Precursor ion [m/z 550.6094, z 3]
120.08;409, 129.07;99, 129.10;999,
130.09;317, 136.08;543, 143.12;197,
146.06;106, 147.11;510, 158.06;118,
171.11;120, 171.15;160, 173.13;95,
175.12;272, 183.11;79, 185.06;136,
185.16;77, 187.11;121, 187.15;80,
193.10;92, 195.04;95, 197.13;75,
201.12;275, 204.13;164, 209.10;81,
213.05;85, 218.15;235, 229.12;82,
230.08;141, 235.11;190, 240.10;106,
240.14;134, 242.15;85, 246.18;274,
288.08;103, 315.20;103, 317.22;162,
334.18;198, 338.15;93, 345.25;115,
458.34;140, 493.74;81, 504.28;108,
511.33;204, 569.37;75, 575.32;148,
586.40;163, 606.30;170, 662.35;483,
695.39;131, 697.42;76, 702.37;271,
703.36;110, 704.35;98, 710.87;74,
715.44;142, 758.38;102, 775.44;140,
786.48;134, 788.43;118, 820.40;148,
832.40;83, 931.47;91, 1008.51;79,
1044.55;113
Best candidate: DNM[+15.9949]TKEEAEQLVVK
How sure: 99%
Precursor mass error: +5.2 ppm; Intensity explained: 32%; Residues whose order the peaks leave open: D1-N2, M3-K5
What each peak is:
129.10: y1-18
147.11: y1
130.09: y1-17
246.18: y2
586.40: y5
715.44: y6
230.08: b2
458.34: y4
786.48: y7
345.25: y3
1044.55: y9
173.13: y3^2
213.05: b2-17
697.42: y6-18
569.37: y5-17
710.87: y12^2

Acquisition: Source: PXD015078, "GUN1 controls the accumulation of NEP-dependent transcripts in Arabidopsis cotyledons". The sample originates from Arabidopsis thaliana. The enzyme used for digestion was trypsin. These spectra were measured on Q Exactive.